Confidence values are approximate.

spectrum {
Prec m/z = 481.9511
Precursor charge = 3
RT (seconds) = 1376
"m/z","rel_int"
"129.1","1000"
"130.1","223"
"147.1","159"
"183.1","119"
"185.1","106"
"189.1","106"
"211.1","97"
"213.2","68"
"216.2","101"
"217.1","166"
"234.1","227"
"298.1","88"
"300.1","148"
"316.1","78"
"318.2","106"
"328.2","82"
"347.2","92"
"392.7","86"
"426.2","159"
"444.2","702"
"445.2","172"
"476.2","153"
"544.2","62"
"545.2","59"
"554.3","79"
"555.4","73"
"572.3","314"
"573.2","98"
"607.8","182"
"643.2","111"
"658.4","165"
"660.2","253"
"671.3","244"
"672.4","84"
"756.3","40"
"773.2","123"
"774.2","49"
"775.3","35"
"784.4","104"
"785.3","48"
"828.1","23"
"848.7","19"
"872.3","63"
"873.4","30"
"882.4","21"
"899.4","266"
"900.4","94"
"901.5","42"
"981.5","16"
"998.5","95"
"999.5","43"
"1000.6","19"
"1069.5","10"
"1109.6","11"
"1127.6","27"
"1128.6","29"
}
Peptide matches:
1. KTSEVDLVKPLSK: 0.99
Modifications: none; Calculated mass: 1442.8344 Da; Precursor error: -2.1 ppm; Share of listed intensity explained: 78%; Observed mass: 1442.831 Da; Order not shown by the fragments: none
Peaks accounted for:
* 129.1 = y(1)-18
* 444.2 = y(4)
* 572.3 = y(5)
* 899.4 = y(8)
* 660.2 = b(6)
* 671.3 = y(6)
* 234.1 = y(2)
* 607.8 = y(11)^2
* 445.2 = y(4) M+1
* 217.1 = y(2)-17
* 658.4 = y(12)^2
* 147.1 = y(1)
* 426.2 = y(4)-18
* 476.2 = precursor-18^3
* 300.1 = b(3)-17
* 773.2 = b(7)
* 643.2 = b(6)-17
* 784.4 = y(7)
* 573.2 = y(5) M+1
* 998.5 = y(9)
* 900.4 = y(8) M+1
* 347.2 = y(3)
* 392.7 = y(7)^2
* 672.4 = y(6) M+1
* 554.3 = y(5)-18
* 872.3 = b(8)
* 774.2 = b(7) M+1
* 785.3 = y(7) M+1
* 999.5 = y(9) M+1
* 756.3 = b(7)-17
* 873.4 = b(8) M+1
* 1127.6 = y(10)
* 882.4 = y(8)-17

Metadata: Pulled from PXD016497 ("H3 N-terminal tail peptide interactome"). Sample from Xenopus laevis. Conditions of this sample: material: egg extract; extract: biotinylated H3.3 N-terminal tail peptide pull-down, streptavidin beads. enzyme=trypsin. How were the spectra acquired? On Orbitrap Fusion, using HCD. The fragment scans are low resolution (about ±0.5 m/z).